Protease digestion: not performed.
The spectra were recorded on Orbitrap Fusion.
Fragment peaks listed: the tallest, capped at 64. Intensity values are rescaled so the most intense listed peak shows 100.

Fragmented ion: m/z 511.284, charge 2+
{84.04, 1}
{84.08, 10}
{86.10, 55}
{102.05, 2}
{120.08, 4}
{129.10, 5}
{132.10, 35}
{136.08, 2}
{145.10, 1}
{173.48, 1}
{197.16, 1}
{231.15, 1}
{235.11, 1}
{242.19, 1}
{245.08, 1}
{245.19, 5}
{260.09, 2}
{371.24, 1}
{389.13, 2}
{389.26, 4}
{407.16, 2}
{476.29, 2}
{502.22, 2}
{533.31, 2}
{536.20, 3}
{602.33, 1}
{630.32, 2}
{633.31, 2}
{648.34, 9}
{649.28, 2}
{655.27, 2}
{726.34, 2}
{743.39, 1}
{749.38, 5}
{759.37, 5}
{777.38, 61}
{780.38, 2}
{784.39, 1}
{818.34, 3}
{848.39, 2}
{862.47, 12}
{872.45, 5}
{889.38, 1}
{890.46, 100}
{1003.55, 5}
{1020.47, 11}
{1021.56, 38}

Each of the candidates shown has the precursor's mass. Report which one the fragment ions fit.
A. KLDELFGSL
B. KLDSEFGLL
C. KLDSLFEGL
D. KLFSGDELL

D

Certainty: near certain
Fragment matches: b8 at 890.46, b7 at 777.38, imm. L/I at 86.10, prec at 1021.56, y1 at 132.10, a8 at 862.47, imm. K-NH3 at 84.08, b6 at 648.34, y2 at 245.19, a7 at 749.38, b8-H2O at 872.45, b7-H2O at 759.37, b3 at 389.26, imm. F at 120.08, y6 at 633.31, int(SGDE) at 389.13, imm. E at 102.05, int(FSGD) at 407.16, b5 at 533.31, b6-H2O at 630.32, b4 at 476.29, int(SGD) at 260.09, y7 at 780.38, imm. E-H2O at 84.04, int(FS) at 235.11, b2 at 242.19, b3-H2O at 371.24, int(DE) at 245.08